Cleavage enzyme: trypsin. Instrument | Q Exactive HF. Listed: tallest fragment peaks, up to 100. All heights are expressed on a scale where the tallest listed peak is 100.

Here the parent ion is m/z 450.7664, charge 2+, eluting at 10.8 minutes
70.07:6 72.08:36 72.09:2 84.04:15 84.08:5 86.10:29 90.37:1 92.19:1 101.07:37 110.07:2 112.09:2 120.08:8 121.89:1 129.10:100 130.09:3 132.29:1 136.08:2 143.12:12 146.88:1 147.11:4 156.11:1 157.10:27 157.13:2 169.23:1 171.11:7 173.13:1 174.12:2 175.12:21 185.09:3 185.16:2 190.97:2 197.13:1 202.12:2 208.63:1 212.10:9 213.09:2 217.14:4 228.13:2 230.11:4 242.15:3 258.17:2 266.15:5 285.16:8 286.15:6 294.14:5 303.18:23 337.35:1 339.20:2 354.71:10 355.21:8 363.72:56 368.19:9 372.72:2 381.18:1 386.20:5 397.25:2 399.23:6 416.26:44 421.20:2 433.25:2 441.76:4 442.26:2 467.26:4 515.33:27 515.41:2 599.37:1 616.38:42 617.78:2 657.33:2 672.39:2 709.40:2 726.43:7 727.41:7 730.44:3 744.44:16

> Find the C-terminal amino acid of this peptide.
Arginine (R)

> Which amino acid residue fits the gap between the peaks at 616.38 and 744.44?
Gap: 128.06 | Match: glutamine (Q) | Residue mass: 128.06

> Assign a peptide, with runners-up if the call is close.
GVQTVLQR
Match confidence: near certain, 98%

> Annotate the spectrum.
175.12: y1, 303.18: y2, 416.26: y3, 515.33: y4, 258.17: y4 2+, 616.38: y5, 744.44: y6, 372.72: y6 2+, 157.10: b2, 285.16: b3, 386.20: b4, 286.15: y2-NH3, 399.23: y3-NH3, 727.41: y6-NH3, 363.72: y6-H2O 2+, 368.19: b4-H2O, 467.26: b5-H2O, 129.10: a2, 441.76: precursor-H2O 2+, 442.26: precursor-NH3 2+, 202.12: int(QT-CO), 212.10: int(QT-H2O), 228.13: int(VQ), 230.11: int(QT), 242.15: int(LQ), 72.08: immonium V, 84.04: immonium Q-NH3, 86.10: immonium L/I, 101.07: immonium Q, 112.09: immonium R-NH3

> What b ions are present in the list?
b2, b3 and b4.